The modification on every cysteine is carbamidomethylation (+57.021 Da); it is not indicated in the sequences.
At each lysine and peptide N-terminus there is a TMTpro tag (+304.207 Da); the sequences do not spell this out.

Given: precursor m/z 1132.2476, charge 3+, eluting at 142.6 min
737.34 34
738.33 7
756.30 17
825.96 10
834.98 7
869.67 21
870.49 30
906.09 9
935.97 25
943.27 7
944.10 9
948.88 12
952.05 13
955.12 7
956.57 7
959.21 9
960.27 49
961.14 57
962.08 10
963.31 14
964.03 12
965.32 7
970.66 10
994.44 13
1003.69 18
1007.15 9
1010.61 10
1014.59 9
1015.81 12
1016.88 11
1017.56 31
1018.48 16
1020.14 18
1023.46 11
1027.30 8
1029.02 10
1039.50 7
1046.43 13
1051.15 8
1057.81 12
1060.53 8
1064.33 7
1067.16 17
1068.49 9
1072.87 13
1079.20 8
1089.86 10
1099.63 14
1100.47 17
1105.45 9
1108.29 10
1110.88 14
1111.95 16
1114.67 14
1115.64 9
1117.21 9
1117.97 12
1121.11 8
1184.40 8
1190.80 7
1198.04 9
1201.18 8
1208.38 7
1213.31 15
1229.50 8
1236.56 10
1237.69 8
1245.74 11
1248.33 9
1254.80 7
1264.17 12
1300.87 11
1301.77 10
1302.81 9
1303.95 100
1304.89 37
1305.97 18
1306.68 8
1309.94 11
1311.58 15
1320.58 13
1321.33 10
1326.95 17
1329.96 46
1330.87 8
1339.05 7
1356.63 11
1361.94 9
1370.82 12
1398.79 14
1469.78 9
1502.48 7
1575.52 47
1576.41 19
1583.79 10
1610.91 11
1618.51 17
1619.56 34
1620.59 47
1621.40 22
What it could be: {"STEDGAELEEQKLQEETITFFDAR": "near certain, 99%"}
Modified residues: only the fixed ones | Monoisotopic mass: 3393.7073 Da | Error: +4.0 ppm | Cleavages seen: 13 of 23 | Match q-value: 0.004 | Protein: Protein AHNAK2 (AHNAK2, Q8IVF2) | Residues: 5714-5737 | Protein's organism: Homo sapiens | Measured neutral mass: 3393.721 Da | Order not fixed by the main ion series: T2-D4, G5-E7, L8-E9, Q11-K12, Q14-E15, T17-I18, F20-D22
Fragment matches:
1575.52  b22²⁺
1329.96  y20²⁺
737.34  b4
1020.14  b13²⁺
756.30  y6
1213.31  b16²⁺
1099.63  y9
994.44  b7
1015.81  y14²⁺
1370.82  b19²⁺
1610.91  b23²⁺
1356.63  y11
970.66  y8
1236.56  b9
1469.78  y12
1237.69  b9 isotope
1201.18  y17²⁺
1254.80  b17-H2O²⁺
1502.48  y23²⁺

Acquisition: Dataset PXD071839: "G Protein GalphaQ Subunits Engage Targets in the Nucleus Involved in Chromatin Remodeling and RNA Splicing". The sample originates from Homo sapiens. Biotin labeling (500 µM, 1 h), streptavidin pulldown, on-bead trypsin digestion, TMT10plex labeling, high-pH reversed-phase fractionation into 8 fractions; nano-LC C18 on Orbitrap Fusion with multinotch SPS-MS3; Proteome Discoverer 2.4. The sample: strain: HEK293A; material: cells; extract: streptavidin pulldown of biotinylated proteins; multiplexed conditions: Galphaq(Q209L)-TurboID, Galphaq(wild type)-TurboID, TurboID-CaaX control. Enzyme used for proteolysis: trypsin. The measurements used Orbitrap Fusion as the mass spectrometer and CID for fragmentation. Expect fragment mass errors of up to 0.5 m/z.